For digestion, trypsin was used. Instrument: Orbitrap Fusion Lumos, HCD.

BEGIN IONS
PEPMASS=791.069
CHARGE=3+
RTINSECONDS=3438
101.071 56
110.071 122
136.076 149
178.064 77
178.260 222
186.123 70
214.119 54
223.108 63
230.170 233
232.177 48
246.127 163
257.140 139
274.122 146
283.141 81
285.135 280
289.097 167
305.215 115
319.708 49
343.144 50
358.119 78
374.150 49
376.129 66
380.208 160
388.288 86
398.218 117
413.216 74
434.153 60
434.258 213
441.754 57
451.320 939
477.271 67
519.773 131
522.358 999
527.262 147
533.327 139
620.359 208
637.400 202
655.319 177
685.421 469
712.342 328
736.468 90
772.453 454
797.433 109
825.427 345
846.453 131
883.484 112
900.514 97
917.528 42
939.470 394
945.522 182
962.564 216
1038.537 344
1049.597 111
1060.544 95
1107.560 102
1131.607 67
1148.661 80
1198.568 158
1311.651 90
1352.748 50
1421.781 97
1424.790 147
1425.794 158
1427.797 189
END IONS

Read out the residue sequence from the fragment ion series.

Precursor record: m/z 791.069 | charge 3+ | neutral mass 2370.185 Da.

y ladder, starting at 19.018 for water plus a proton, read from the C-terminus:
y1 451.320: +432.302 = K(+304.21)
y2 522.358: +71.038 = A
y3 685.421: +163.063 = Y
y4 772.453: +87.032 = S
y5 900.514: +128.061 = Q
y6 1060.544: +160.030 = C(+57.02)
Step from the final y ion to the whole peptide (MH+): 1310.65 = a stretch that the mass alone does not identify

b series read N-terminus first; origin at a proton (1.007):
b2 285.135: +284.128 = a gap (could be F + H, in either order)
b3 398.218: +113.083 = L/I
b4 527.262: +129.044 = E
b5 655.319: +128.057 = Q
b6 712.342: +57.023 = G
b7 825.427: +113.085 = L/I
b8 939.470: +114.043 = N
b9 1038.537: +99.067 = V
b10 1198.568: +160.031 = C(+57.02)
b11 1311.651: +113.083 = L/I

That gives [284.128]LEQGLNVC[Carbamidomethyl]LC[Carbamidomethyl]QSYAK[TMTpro]; these steps do not settle the rest. I and L are not distinguished.

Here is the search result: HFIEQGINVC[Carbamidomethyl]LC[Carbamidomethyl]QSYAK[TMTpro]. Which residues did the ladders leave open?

Gap 284.128 -> HF (284.127)
Total: 2370.179 Da calculated, 2370.185 Da from the precursor.

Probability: 99%
Annotation: 522.358 is y2 | 451.320 is y1 | 685.421 is y3 | 772.453 is y4 | 939.470 is b8 | 825.427 is b7 | 1038.537 is b9 | 712.342 is b6 | 285.135 is b2 | 655.319 is b5 | 289.097 is internal C[Carbamidomethyl]Q | 246.127 is internal C[Carbamidomethyl]L-CO | 380.208 is b3-H2O | 1198.568 is b10 | 136.076 is Imm-Y | 527.262 is b4 | 274.122 is internal C[Carbamidomethyl]L | 257.140 is a2 | 519.773 is b9^2 | 110.071 is Imm-H | 398.218 is b3 | 305.215 is intact tag | 883.484 is y5-NH3 | 797.433 is a7 | 900.514 is y5 | 1060.544 is y6 | 1311.651 is b11 | 358.119 is internal C[Carbamidomethyl]QS-H2O | 413.216 is b7^2 | 186.123 is internal NV-CO | 376.129 is internal C[Carbamidomethyl]QS | 434.153 is internal C[Carbamidomethyl]LC[Carbamidomethyl] | 441.754 is y5-H2O^2 | 101.071 is Imm-Q | 214.119 is internal NV | 374.150 is internal NVC[Carbamidomethyl]